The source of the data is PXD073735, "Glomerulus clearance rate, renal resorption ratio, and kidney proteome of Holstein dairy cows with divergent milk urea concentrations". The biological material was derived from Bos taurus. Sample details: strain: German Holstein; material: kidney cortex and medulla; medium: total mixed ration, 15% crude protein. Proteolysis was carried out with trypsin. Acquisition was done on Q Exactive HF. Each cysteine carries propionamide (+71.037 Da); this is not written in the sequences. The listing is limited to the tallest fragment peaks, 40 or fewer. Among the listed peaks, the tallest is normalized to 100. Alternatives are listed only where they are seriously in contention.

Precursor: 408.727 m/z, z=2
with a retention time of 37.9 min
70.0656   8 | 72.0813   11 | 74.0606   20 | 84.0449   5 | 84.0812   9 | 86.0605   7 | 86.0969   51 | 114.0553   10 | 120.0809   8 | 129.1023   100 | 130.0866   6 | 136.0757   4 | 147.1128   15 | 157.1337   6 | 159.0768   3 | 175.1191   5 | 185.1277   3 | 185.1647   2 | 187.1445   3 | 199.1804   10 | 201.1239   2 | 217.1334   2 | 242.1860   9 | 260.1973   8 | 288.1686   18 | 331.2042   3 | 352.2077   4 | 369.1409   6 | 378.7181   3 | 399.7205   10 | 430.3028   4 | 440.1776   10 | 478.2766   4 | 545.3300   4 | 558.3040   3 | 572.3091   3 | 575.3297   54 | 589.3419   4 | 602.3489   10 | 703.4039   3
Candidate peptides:
* (ac)-ATGDAVLK	near certain
Mods: acetylation on the N-terminus; Elemental formula: C35H61N9O13; Monoisotopic mass: 815.4389 Da; Backbone bonds with an ion: 6 of 7; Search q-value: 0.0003; Protein match: Aminoacyl tRNA synthetase complex interacting multifunctional protein 1 (AIMP1, Q3ZBX5); Protein's organism: Bos taurus; Measured neutral mass: 815.439 Da
Peak identities: 129.10 (y1-H2O) | 86.10 (immonium L/I) | 74.06 (immonium T) | 147.11 (y1) | 72.08 (immonium V) | 399.72 (precursor-H2O^2+) | 114.06 (b1) | 602.35 (y6) | 440.18 (b5-H2O) | 84.08 (immonium K-NH3) | 242.19 (y2-H2O) | 260.20 (y2) | 86.06 (a1) | 369.14 (b4-H2O) | 130.09 (y1-NH3) | 352.21 (y7^2+) | 545.33 (y5) | 430.30 (y4) | 703.40 (y7)